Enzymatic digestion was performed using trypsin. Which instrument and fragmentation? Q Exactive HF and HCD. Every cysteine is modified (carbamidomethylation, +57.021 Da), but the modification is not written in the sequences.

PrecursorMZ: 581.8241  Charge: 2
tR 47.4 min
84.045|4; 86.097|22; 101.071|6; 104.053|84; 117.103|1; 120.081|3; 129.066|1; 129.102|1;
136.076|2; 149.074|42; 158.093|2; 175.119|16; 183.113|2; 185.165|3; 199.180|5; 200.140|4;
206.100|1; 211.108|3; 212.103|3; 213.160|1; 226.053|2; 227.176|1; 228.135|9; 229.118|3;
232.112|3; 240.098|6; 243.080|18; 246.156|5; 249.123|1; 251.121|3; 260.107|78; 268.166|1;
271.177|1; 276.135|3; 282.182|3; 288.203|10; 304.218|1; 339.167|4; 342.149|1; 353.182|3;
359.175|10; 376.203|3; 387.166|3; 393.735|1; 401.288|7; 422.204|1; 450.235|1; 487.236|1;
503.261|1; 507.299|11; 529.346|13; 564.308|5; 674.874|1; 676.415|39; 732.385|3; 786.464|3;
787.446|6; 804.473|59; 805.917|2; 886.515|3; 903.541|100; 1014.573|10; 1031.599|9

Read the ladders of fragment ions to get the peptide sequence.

The neutral mass is 1161.634 Da for the 2+ precursor at m/z 581.8241.

y series, C-terminal end first, starting from the mass of water plus a proton (19.018):
y1 175.119: +156.101 = R
y2 288.203: +113.084 = L/I
y3 401.288: +113.085 = L/I
y4 529.346: +128.058 = Q
y5 676.415: +147.069 = F
y6 804.473: +128.058 = Q
y7 903.541: +99.068 = V
y8 1031.599: +128.058 = Q
From the last y ion to the intact peptide (MH+): 131.04 = M

b fragments, read from the N-terminus, starting with one proton (1.007):
b2 260.107: +259.100 = tentatively C(+57.02) + V, or M + Q, order unknown
b3 359.175: +99.068 = V
b4 487.236: +128.061 = Q

It matches MQVQFQILR, which is 1161.633 Da by calculation. The masses do not tell L from I, so that choice is not read from the ladders.

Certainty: 0.99
Annotation: imm. Q-17 at 84.045, imm. L/I at 86.097, imm. Q at 101.071, imm. M at 104.053, imm. F at 120.081, y1-17 at 158.093, y1 at 175.119, IL-28 internal at 199.180, QV-28 internal at 200.140, IL internal at 227.176, QV internal at 228.135, a2 at 232.112, b2-17 at 243.080, b2 at 260.107, y2-17 at 271.177, QF internal at 276.135, y2 at 288.203, b3-17 at 342.149, b3 at 359.175, y3 at 401.288, b4 at 487.236, QVQF internal at 503.261, y4 at 529.346, y5 at 676.415, y6-17 at 787.446, y6 at 804.473, y7-17 at 886.515, y7 at 903.541, y8-17 at 1014.573, y8 at 1031.599